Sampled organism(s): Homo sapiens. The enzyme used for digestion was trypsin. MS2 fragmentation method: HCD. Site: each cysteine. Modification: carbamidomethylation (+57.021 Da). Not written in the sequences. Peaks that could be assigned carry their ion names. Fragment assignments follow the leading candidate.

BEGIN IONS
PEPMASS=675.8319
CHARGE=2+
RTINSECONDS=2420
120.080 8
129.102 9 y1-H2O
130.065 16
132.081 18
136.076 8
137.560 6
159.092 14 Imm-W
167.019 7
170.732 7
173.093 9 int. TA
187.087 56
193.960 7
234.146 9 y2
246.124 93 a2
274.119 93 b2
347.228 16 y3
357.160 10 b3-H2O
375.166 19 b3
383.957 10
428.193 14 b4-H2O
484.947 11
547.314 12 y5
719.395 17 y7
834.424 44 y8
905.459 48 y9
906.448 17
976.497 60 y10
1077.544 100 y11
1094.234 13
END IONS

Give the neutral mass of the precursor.
Subtract 1.00728 from the m/z and multiply the result by 2: 1349.649 Da.

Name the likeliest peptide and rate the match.
SWTAADTAAQ(deam)ISK
Match confidence: 99%

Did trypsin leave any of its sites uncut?
None present.

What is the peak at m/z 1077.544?
Ion y11 is the peak at m/z 1077.544: the last 11 residues (TAADTAAQISK), charge 1+.

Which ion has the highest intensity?
m/z 1077.544: y11, the last 11 residues (TAADTAAQISK), charge 1+.